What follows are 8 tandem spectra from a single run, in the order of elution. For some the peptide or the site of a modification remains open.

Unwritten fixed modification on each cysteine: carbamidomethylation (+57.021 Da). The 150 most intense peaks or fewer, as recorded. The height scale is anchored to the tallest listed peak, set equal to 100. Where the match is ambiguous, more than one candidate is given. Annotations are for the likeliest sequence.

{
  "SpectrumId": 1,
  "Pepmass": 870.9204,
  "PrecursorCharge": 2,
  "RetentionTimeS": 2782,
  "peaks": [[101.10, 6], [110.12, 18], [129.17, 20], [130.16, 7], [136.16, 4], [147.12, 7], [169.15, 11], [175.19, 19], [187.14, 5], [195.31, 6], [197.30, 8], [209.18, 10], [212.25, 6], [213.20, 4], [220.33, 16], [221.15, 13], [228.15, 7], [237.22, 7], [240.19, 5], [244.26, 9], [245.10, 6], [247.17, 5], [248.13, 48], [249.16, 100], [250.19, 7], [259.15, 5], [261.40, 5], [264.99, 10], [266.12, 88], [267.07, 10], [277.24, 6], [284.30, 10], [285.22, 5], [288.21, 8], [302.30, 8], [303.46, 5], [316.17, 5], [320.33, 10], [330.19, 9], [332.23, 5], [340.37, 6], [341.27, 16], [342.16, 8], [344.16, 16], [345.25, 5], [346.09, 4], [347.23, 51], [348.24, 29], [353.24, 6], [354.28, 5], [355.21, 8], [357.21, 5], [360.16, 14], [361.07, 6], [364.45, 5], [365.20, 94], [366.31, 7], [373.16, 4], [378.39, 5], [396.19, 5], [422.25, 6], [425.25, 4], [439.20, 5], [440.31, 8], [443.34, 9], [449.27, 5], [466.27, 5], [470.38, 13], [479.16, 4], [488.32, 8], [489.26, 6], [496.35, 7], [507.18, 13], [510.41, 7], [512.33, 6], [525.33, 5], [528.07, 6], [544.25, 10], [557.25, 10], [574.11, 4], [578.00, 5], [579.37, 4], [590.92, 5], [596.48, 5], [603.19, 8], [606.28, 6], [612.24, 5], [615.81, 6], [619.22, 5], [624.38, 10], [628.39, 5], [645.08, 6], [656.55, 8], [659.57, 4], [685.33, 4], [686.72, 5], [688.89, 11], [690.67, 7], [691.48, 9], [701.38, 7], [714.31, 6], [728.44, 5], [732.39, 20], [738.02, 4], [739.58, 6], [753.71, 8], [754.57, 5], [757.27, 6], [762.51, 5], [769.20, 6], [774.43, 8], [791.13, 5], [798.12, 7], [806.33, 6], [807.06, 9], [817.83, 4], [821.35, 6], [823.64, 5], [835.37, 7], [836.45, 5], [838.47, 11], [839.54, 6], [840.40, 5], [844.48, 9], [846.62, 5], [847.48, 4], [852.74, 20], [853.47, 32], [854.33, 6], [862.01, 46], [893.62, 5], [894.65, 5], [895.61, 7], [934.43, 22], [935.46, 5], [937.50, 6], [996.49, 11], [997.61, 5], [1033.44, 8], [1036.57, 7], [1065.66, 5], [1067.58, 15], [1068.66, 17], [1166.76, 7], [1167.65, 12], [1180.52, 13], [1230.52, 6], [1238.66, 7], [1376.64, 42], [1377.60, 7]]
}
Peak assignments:
147.12: y1 +K
284.30: y2 +H
341.27: y3 +G
440.31: y4 +V
603.19: y5 +M(diox)
732.39: y6 +E
934.43: y8 +SD
1033.44: y9 +V
1180.52: y10 +F
1376.64: y12 +PV
688.89: y12 2+
807.06: y14 2+ +HV
266.12: b2 +QH
365.20: b3 +V
129.17: y1-H2O
422.25: y4-H2O
714.31: y6-H2O
248.13: b2-H2O
249.16: b2-NH3
347.23: b3-H2O
544.25: b5-NH3
691.48: b6-NH3
101.10: a1
862.01: prec-H2O 2+
110.12: imm H
366.31: b3 M+1
935.46: y8 M+1
1377.60: y12 M+1
Top candidate: QHVPVFVSDEM(diox)VGHK (prob. 90%)
Precursor error: -2.2 ppm
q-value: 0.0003
Observed mass: 1739.826 Da

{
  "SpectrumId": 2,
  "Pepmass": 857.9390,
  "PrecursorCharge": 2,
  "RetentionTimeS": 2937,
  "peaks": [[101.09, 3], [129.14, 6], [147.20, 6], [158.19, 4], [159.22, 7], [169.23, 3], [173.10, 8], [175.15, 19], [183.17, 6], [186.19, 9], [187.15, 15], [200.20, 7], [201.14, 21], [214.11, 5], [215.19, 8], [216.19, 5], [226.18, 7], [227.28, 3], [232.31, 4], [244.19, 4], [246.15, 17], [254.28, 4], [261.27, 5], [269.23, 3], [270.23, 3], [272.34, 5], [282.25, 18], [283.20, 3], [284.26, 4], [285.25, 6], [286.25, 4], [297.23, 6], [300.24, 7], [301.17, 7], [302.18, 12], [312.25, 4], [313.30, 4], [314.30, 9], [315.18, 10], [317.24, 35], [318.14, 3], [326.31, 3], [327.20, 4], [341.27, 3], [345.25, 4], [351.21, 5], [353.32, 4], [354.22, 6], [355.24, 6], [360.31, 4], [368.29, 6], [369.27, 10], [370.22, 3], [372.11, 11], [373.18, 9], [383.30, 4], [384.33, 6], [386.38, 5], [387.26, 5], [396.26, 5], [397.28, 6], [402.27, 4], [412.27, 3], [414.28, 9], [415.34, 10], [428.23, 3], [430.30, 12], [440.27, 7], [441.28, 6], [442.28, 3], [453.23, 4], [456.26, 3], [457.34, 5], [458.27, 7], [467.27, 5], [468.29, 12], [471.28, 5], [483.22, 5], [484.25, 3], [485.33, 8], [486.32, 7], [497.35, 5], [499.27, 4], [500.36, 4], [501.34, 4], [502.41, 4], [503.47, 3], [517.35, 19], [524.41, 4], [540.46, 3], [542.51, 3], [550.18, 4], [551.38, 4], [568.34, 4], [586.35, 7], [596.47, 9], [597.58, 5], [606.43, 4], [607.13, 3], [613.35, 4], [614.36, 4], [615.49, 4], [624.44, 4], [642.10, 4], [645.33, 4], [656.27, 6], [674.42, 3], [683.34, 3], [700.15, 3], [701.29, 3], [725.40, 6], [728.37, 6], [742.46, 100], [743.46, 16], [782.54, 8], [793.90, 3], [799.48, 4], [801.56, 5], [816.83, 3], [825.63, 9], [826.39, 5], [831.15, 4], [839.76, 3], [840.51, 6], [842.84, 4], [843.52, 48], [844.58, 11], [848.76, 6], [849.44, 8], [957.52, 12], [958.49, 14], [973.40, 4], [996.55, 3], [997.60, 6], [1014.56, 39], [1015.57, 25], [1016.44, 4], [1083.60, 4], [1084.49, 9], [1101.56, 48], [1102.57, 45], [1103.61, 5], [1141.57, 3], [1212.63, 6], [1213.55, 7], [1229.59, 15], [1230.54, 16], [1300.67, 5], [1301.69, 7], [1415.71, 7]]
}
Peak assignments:
175.15: y1 +R
246.15: y2 +A
317.24: y3 +A
430.30: y4 +L
517.35: y5 +S
645.33: y6 +Q
742.46: y7 +P
843.52: y8 +T
957.52: y9 +N
1014.56: y10 +G
1101.56: y11 +S
1230.54: y12 +Q(deam)
1301.69: y13 +A
1415.71: y14 +N
201.14: b2 +LS
414.28: b4 +VN
485.33: b5 +A
701.29: b7 +Q(deam)S
973.40: b10 +GNT
412.27: y4-H2O
725.40: y7-NH3
996.55: y10-H2O
1083.60: y11-H2O
1084.49: y11-NH3
1212.63: y12-H2O
183.17: b2-H2O
282.25: b3-H2O
396.26: b4-H2O
397.28: b4-NH3
467.27: b5-H2O
468.29: b5-NH3
596.47: b6-H2O
683.34: b7-H2O
173.10: a2
457.34: a5
586.35: a6
743.46: y7 M+1
844.58: y8 M+1
1015.57: y10 M+1
Top candidate: LSVNAQ(deam)SGNTPQSLAAR (prob. 60%); or LSVNAQSGN(deam)TPQSLAAR (prob. 35%)
Too few site-determining ions to place the modification firmly.
Observed mass: 1713.863 Da

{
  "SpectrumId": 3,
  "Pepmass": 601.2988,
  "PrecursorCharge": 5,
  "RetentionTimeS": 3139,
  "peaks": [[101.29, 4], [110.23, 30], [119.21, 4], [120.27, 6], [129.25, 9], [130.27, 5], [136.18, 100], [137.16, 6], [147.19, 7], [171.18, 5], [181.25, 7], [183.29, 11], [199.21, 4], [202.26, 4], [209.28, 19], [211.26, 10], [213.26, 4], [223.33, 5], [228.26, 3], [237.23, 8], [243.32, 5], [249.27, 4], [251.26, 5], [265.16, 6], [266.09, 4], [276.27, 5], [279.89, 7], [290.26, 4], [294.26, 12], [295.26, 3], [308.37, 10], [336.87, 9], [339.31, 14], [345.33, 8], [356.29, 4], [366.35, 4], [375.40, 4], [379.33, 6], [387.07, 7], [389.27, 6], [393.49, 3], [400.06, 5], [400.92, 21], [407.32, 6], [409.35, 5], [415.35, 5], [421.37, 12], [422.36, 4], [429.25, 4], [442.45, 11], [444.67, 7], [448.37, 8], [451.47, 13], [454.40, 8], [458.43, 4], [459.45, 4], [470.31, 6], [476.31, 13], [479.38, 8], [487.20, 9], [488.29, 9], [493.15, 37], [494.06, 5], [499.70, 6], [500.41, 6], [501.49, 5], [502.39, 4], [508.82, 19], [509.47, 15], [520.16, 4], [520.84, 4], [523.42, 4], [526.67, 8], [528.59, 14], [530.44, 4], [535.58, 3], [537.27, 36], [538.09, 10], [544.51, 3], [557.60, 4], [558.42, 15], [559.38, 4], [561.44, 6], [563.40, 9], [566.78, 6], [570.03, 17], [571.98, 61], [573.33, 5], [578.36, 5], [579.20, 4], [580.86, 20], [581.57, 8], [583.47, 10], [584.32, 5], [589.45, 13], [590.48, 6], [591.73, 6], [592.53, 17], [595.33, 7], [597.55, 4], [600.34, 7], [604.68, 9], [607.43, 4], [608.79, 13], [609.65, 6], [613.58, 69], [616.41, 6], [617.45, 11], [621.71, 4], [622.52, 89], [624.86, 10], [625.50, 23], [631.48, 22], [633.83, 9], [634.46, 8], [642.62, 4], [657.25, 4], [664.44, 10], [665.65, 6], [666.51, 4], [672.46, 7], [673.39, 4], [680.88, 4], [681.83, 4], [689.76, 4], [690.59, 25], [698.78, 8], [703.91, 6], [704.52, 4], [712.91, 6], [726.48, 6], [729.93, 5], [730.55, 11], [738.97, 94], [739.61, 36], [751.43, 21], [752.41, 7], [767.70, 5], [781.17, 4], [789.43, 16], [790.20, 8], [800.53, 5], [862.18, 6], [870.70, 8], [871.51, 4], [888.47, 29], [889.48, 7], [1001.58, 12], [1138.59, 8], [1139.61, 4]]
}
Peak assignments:
147.19: y1 +K
294.26: y2 +F
479.38: y4 +GQ
607.43: y5 +Q
664.44: y6 +G
751.43: y7 +S
888.47: y8 +H
1001.58: y9 +I
1138.59: y10 +H
570.03: y10 2+
690.59: y12 2+ +LQ
738.97: y13 2+ +P
493.15: y13 3+
789.43: y14 2+ +T
209.28: b2 +HA
308.37: b3 +V
421.37: b4 +I
211.26: b4 2+
558.42: b5 +H
672.46: b6 +N
336.87: b6 2+
800.53: b7 +Q
400.92: b7 2+
451.47: b8 2+ +T
508.82: b9 2+ +N(deam)
537.27: b10 2+ +G
580.86: b11 2+ +S
631.48: b12 2+ +T
129.25: y1-H2O
589.45: y5-H2O
110.23: imm H
120.27: imm F
136.18: imm Y
559.38: b5 M+1
590.48: y5-H2O M+1
673.39: b6 M+1
752.41: y7 M+1
889.48: y8 M+1
1139.61: y10 M+1
Top candidate: HAVIHNQTN(deam)GSTYTPLQHIHSGQGQFK picked at isotope +1 (prob. 85%)
Observed mass: 3001.458 Da (M+1 peak)

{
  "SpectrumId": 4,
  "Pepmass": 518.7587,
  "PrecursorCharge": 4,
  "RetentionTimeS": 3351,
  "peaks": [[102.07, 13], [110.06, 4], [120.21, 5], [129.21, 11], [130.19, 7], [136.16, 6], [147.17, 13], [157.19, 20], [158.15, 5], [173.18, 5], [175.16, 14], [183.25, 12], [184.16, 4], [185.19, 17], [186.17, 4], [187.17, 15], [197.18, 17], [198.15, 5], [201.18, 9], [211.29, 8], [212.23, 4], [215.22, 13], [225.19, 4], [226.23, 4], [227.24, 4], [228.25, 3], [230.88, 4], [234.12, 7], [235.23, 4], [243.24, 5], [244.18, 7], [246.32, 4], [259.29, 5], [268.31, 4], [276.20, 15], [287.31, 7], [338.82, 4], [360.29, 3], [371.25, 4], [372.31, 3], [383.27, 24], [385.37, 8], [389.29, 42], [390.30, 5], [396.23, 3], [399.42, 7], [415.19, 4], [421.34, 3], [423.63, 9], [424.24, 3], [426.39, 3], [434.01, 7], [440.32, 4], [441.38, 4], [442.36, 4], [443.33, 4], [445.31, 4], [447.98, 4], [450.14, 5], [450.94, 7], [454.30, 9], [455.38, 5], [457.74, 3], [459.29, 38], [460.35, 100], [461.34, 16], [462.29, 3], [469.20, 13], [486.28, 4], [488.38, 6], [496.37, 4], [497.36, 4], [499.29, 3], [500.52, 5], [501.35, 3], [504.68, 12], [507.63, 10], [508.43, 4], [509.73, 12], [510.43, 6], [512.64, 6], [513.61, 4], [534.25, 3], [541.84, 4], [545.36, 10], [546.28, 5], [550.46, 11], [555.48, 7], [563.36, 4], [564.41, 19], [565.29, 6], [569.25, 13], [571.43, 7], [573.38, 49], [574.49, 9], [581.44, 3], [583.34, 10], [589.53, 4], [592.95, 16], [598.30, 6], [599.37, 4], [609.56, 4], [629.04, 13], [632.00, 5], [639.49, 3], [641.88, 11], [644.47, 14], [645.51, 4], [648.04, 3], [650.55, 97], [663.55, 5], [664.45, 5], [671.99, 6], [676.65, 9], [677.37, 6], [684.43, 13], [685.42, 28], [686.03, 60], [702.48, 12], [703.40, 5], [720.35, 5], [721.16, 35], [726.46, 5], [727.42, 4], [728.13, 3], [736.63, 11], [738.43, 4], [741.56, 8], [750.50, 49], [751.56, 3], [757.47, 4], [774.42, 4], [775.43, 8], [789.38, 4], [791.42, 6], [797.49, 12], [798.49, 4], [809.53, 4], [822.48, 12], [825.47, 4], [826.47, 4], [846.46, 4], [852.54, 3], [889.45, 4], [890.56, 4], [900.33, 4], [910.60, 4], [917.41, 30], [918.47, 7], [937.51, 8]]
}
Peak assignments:
175.16: y1 +R
276.20: y2 +T
389.29: y3 +L
460.35: y4 +A
573.38: y5 +I
702.48: y6 +E
789.38: b7
846.46: b8 +G
423.63: b8 2+
917.41: b9 +A
459.29: b9 2+
507.63: b10 2+ +P
564.41: b11 2+ +L
592.95: b12 2+ +G
650.55: b13 2+ +D
686.03: b14 2+ +A
750.50: b15 2+ +E
684.43: y6-H2O
685.42: y6-NH3
741.56: b15-H2O 2+
157.19: y1-H2O or b3 2+
110.06: imm H
390.30: y3 M+1
461.34: y4 M+1
574.49: y5 M+1
703.40: y6 M+1
918.47: b9 M+1
Top candidate: (+26)-QGTHDSHGAPLGDAEIALTR (prob. 85%)
Precursor error: -1.2 ppm
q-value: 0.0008
Observed mass: 2071.006 Da

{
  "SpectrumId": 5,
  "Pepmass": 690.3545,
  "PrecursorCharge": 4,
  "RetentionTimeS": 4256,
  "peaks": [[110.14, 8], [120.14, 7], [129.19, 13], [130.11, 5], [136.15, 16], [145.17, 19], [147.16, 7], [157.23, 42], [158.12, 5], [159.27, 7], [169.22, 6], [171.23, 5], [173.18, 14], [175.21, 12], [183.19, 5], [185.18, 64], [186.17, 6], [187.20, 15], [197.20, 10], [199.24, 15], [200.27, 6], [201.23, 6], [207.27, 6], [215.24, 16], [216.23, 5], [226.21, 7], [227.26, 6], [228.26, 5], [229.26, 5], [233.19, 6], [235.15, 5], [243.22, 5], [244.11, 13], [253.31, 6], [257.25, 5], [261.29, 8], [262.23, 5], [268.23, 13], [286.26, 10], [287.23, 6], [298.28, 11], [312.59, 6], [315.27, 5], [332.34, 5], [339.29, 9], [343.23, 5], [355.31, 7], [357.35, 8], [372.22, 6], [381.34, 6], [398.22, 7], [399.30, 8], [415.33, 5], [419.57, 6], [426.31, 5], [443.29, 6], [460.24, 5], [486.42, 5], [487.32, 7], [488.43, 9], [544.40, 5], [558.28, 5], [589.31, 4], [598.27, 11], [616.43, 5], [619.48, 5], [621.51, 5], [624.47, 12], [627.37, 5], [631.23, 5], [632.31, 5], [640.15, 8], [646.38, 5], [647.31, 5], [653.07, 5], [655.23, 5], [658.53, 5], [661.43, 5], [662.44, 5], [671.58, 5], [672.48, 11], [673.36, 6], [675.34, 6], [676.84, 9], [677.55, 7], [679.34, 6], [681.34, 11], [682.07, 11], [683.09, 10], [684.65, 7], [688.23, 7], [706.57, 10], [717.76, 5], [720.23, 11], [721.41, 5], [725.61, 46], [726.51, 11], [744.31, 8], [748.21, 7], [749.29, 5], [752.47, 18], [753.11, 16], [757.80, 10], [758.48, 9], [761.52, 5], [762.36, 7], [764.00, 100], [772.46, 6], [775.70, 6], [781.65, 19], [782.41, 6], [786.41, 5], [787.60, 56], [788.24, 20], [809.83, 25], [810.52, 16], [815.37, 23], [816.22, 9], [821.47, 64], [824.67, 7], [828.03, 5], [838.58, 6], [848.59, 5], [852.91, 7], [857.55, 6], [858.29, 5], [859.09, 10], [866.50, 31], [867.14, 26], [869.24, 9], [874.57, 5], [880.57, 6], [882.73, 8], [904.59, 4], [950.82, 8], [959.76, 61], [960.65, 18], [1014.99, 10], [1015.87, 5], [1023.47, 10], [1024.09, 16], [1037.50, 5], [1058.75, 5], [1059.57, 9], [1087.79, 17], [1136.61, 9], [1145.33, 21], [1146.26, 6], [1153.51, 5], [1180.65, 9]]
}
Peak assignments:
175.21: y1 +R
487.32: y4 +IQA
244.11: y4 2+
624.47: y5 +H
488.43: y8 2+ +HLT
752.47: y12 2+
809.83: y13 2+ +D
866.50: y14 2+ +L
959.76: y15 2+ +W
640.15: y15 3+
1023.47: y16 2+ +Q
1087.79: y18 2+ +GA
1145.33: y19 2+ +N(deam)
764.00: y19 3+
1180.65: y20 2+ +A
787.60: y20 3+
859.09: y22 3+ +IT
185.18: b2 +IA
298.28: b3 +I
399.30: b4 +T
157.23: a2
706.57: y17 3+ or b19-H2O 3+
725.61: y6 or y18 3+
821.47: y21 3+ or y7-NH3
110.14: imm H
Top candidate: IAITAN(deam)GAQWLDENREHLTHIQAR (prob. 45%); or IAITANGAQ(deam)WLDENREHLTHIQAR (prob. 30%); or IAITANGAQWLDEN(deam)REHLTHIQAR (prob. 20%)
Too few site-determining ions to place the modification firmly.
Observed mass: 2757.389 Da

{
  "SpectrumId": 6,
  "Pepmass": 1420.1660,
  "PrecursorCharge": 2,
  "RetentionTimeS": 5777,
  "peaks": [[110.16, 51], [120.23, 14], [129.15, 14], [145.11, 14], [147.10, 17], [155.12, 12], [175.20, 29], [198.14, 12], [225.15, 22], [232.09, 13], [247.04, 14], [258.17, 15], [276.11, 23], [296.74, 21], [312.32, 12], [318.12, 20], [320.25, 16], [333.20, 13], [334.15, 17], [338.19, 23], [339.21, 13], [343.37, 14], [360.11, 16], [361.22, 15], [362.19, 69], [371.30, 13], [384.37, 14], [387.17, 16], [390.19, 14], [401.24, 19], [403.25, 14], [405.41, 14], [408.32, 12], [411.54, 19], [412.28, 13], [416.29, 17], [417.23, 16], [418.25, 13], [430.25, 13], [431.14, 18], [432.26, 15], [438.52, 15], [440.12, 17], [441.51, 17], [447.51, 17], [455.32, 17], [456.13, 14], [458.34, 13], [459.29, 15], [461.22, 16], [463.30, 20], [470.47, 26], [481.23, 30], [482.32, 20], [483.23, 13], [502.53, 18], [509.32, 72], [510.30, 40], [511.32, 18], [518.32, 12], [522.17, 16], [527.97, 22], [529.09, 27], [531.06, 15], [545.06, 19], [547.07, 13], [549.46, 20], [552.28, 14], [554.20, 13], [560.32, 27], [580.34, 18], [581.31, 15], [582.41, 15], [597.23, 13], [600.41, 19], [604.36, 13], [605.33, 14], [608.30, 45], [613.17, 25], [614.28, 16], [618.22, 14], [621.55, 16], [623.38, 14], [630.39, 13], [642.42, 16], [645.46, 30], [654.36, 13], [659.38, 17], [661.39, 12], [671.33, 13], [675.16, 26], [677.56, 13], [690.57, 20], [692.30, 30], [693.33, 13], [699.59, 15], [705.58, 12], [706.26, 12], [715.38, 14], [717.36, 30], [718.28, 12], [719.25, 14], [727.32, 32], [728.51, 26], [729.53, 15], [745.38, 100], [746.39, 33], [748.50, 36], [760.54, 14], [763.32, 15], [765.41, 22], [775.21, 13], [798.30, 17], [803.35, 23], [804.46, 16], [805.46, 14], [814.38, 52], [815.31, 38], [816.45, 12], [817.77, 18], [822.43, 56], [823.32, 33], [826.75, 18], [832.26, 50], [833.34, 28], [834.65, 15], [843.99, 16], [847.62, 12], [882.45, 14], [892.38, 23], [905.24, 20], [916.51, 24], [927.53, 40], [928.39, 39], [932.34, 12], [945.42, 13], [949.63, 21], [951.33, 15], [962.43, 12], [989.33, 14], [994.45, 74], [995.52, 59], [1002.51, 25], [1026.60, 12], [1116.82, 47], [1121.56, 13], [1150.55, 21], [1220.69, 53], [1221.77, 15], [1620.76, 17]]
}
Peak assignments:
175.20: y1 +R
276.11: y2 +T
560.32: y5 +NAV
659.38: y6 +V
822.43: y7 +Y
994.45: y9 +GD
1116.82: y21 2+
362.19: b3 +(ac)-FDG
509.32: b4 +F
608.30: b5 +V
745.38: b6 +H
832.26: b7 +S
945.42: b8 +I
1002.51: b9 +G
1220.69: b11 +FA
642.42: y6-NH3
727.32: b6-H2O
814.38: b7-H2O
927.53: b8-H2O
334.15: a3
481.23: a4
580.34: a5
717.36: a6
1121.56: a10
110.16: imm H
120.23: imm F
746.39: b6 M+1
823.32: y7 M+1
833.34: b7 M+1
995.52: y9 M+1
1221.77: b11 M+1
Top candidate: (ac)-FDGFVHSIGFAPGDQLDGDYVNAVTR (prob. 85%)
Precursor error: -2.6 ppm
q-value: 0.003
Observed mass: 2838.317 Da

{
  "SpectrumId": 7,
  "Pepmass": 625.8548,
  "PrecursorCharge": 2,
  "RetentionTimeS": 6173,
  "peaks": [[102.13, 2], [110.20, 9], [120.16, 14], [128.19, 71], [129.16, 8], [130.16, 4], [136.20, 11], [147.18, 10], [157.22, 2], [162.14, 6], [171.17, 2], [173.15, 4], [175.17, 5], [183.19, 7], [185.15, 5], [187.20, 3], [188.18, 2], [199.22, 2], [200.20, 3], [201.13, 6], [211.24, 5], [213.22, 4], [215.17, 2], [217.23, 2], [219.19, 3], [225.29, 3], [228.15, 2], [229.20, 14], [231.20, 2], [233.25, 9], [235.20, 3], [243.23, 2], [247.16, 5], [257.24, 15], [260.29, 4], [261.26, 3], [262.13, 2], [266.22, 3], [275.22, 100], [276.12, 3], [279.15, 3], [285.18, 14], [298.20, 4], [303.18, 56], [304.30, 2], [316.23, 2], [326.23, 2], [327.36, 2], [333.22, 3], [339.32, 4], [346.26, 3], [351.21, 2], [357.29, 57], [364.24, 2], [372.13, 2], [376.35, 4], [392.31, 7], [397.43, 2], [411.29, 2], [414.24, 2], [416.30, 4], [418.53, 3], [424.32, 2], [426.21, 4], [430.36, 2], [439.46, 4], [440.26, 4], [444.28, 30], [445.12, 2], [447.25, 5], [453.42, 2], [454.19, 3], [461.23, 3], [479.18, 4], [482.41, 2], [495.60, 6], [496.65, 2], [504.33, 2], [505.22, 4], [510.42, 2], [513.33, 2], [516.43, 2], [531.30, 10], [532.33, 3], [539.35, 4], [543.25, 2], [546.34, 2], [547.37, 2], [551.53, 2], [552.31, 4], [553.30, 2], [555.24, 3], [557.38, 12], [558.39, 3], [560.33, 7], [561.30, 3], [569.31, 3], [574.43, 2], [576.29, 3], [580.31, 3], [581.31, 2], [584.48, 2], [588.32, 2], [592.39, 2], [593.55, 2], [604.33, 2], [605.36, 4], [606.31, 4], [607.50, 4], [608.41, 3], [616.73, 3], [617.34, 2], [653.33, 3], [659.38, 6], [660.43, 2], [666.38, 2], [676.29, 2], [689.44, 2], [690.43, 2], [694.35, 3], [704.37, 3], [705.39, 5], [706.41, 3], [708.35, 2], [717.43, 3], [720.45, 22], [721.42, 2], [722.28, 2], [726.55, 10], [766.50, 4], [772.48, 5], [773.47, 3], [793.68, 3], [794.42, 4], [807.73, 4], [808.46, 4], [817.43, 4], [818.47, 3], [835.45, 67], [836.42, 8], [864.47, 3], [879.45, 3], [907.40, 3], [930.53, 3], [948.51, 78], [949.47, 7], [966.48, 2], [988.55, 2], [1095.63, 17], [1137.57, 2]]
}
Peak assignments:
147.18: y1 +K
260.29: y2 +L
357.29: y3 +P
444.28: y4 +S
557.38: y5 +L
720.45: y6 +Y
835.45: y7 +D
948.51: y8 +I
1095.63: y9 +F
303.18: b2 +(ac)-LF
416.30: b3 +I
531.30: b4 +D
694.35: b5 +Y
243.23: y2-NH3
817.43: y7-H2O
930.53: y8-H2O
285.18: b2-H2O
513.33: b4-H2O
128.19: a1
275.22: a2
120.16: imm F
136.20: imm Y
445.12: y4 M+1
532.33: b4 M+1
558.39: y5 M+1
721.42: y6 M+1
836.42: y7 M+1
949.47: y8 M+1
Top candidate: (ac)-LFIDYLSPLK (prob. 80%)
Observed mass: 1249.695 Da

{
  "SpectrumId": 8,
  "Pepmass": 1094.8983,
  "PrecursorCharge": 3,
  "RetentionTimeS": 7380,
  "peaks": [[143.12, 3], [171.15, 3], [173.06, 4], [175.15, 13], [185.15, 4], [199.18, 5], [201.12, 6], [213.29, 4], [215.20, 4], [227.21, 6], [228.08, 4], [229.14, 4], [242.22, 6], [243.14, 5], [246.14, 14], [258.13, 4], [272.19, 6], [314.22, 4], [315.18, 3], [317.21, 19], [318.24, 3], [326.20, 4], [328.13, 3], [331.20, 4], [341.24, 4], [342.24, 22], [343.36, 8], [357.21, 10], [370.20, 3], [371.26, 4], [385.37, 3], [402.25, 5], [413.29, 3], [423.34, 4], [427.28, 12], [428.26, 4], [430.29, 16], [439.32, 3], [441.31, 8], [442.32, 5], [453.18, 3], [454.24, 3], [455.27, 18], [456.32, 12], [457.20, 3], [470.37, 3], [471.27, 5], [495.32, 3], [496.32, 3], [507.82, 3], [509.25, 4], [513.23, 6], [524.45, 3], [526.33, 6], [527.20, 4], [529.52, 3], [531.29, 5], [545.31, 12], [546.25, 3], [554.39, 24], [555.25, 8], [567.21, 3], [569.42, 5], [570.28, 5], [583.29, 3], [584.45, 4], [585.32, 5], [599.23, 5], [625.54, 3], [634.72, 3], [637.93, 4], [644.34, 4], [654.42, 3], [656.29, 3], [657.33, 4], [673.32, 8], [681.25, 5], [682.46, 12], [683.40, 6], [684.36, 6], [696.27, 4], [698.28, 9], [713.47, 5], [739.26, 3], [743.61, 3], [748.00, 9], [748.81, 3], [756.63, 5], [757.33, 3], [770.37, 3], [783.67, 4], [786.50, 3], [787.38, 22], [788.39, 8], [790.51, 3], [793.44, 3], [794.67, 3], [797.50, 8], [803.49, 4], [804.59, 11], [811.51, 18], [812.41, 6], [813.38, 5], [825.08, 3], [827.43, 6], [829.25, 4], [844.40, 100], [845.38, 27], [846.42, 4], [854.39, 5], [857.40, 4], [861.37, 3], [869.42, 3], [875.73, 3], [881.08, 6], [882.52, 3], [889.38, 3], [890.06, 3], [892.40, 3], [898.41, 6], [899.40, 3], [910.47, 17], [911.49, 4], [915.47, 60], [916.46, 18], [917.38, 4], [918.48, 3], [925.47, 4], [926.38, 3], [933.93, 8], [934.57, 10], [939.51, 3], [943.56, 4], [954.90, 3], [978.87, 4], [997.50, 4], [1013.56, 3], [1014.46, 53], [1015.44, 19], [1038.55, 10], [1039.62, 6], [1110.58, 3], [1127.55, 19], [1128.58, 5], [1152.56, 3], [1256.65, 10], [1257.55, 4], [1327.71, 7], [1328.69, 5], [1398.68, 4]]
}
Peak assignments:
175.15: y1 +R
246.14: y2 +A
317.21: y3 +A
430.29: y4 +L
545.31: y5 +D
673.32: y6 +Q
787.38: y7 +N
844.40: y8 +G
915.47: y9 +A
1014.46: y10 +V
1127.55: y11 +I
1256.65: y12 +Q(deam)
1327.71: y13 +A
1398.68: y14 +A
227.21: b2 +LL
342.24: b3 +D
455.27: b4 +I
554.39: b5 +V
682.46: b6 +Q
811.51: b7 +E
910.47: b8 +V
1038.55: b9 +Q
1152.56: b10 +N
793.44: b7-H2O
199.18: a2
314.22: a3
427.28: a4
546.25: y5 M+1
555.25: b5 M+1
683.40: b6 M+1
788.39: y7 M+1
812.41: b7 M+1
845.38: y8 M+1
911.49: b8 M+1
916.46: y9 M+1
1015.44: y10 M+1
1039.62: b9 M+1
1128.58: y11 M+1
1257.55: y12 M+1
1328.69: y13 M+1
Top candidate: LLDIVQEVQNGSESISTAAAQ(deam)IVAGNQDLAAR (prob. 95%)
Precursor error: -0.3 ppm
Observed mass: 3281.673 Da

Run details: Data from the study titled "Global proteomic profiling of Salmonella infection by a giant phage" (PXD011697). Sample conditions: organism: Salmonella enterica serovar Typhimurium; material: cells; medium: M9CA medium with glucose. Protease: trypsin. The mass spectrometer was Orbitrap Fusion Lumos. Expect fragment mass errors of up to 0.5 m/z.